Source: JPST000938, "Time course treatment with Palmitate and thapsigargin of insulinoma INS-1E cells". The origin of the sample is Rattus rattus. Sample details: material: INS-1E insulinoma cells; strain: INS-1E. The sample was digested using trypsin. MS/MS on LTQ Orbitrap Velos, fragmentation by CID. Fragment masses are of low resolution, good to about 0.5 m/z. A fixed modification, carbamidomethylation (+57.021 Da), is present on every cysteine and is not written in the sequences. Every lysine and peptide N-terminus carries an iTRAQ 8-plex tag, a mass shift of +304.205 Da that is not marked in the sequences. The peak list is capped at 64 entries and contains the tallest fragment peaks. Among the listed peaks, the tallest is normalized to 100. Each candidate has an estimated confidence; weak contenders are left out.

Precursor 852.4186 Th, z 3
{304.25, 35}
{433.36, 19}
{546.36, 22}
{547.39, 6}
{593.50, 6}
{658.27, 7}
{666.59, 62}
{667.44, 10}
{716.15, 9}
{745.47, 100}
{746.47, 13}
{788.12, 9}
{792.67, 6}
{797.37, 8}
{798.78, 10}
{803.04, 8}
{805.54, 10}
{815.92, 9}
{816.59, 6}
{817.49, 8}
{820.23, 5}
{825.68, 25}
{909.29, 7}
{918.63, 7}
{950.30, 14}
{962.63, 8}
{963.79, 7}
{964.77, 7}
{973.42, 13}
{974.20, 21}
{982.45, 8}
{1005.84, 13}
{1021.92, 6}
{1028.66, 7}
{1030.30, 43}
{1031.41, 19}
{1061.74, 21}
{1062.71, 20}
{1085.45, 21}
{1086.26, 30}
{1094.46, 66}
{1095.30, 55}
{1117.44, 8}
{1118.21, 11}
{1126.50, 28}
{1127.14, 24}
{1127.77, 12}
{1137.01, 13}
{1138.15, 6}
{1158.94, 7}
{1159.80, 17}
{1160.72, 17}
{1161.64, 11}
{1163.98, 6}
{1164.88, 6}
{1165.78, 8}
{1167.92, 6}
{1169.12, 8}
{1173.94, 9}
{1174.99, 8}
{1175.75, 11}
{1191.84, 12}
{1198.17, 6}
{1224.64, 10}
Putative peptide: QCM[Oxidation]EIIENRVESAEIEER
Confidence: 99%
Formula: C97[13C]7H175N30[15N]O39S2
Precursor error: +1.2 ppm
Intensity explained: 23%
Cleavages seen: 7 of 17
Stretches of unproven order: Q1-C2, M3-I5, I6-E7, N8-V10, E11-S12, A13-E14, I15-E16, E17-R18
Ions assigned: 304.25 is y2, 433.36 is b1 or y3, 546.36 is y4, 547.39 is y4+i, 593.50 is b2, 666.59 is y11(2+), 746.47 is y6, 797.37 is b10(2+), 962.63 is y8, 982.45 is b5, 1005.84 is b14(2+), 1126.50 is b16(2+), 1224.64 is b7